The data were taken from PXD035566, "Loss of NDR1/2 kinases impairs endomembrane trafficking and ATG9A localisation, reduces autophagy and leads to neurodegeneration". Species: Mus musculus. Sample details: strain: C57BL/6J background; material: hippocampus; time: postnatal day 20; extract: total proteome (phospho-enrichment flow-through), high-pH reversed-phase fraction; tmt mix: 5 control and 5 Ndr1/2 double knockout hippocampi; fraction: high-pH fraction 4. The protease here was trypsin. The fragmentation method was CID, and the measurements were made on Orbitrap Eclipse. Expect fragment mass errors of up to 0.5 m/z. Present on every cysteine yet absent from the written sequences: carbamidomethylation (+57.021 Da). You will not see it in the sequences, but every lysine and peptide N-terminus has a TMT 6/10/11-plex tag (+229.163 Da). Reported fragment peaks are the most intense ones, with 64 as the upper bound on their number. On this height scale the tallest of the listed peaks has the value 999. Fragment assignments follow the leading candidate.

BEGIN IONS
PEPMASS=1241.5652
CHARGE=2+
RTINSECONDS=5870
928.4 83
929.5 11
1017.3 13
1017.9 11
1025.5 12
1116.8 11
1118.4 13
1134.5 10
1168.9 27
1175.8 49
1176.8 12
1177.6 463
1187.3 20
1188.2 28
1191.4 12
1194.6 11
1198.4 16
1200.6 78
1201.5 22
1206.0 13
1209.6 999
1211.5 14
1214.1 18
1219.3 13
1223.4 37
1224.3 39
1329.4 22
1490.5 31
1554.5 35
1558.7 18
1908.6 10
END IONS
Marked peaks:
y7	928.4
b12	1554.5
y11	1329.4
y7+i	929.5
Sequence: DM[Oxidation]GEM[Oxidation]VTQGQTDAQYMFLR (60%) / something else (40%)
Observed mass: 2481.116 Da